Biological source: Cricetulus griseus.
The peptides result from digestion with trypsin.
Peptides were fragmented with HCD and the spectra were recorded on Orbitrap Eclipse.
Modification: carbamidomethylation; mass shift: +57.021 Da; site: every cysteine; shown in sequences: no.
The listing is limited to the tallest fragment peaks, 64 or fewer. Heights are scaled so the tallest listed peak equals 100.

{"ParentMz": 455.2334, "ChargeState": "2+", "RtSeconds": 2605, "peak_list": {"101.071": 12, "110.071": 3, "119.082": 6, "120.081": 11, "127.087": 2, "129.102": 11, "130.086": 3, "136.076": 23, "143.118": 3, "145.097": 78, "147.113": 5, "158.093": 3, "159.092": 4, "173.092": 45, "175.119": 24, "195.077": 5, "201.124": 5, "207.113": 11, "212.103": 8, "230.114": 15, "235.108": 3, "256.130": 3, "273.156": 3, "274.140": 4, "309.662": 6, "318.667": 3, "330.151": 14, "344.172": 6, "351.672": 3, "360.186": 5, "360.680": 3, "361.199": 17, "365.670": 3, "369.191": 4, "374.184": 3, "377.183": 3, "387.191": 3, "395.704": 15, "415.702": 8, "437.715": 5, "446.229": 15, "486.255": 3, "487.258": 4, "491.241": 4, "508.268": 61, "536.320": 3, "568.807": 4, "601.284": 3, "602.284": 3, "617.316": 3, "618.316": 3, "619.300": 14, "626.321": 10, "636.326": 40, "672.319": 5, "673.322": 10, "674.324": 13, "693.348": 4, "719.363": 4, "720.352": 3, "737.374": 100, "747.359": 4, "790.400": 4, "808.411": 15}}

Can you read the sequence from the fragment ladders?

With m/z 455.2334 and charge 2+, the precursor has a neutral mass of 908.452 Da.

y ladder from the C-terminus, baseline water + proton = 19.018:
y1 175.119: +156.101 = R
y2 361.199: +186.080 = W
y3 508.268: +147.069 = F
y4 636.326: +128.058 = Q
y5 737.374: +101.048 = T
y6 808.411: +71.037 = A
Step from the last y ion to MH+: 101.05 = T

Take a proton (1.007) as the start and read the b series from the N-terminus:
b2 173.092: +172.085 = possibly A + T
b3 274.140: +101.048 = T

Peptide match TATQFWR; calc. mass 908.450 Da.

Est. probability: 0.99
Ion assignments: Q immonium 101.071, F immonium 120.081, a2 145.097, y1-NH3 158.093, W immonium 159.092, b2 173.092, y1 175.119, int TQ-H2O 212.103, int TQ 230.114, b3-H2O 256.130, b3 274.140, y4^2 318.667, y2-NH3 344.172, y5-H2O^2 360.186, y5-NH3^2 360.680, y2 361.199, y5^2 369.191, int TQF 377.183, y6-H2O^2 395.704, precursor-H2O^2 446.229, y3-NH3 491.241, y3 508.268, y4-H2O 618.316, y4-NH3 619.300, y4 636.326, y5-H2O 719.363, y5-NH3 720.352, y5 737.374, y6-H2O 790.400, y6 808.411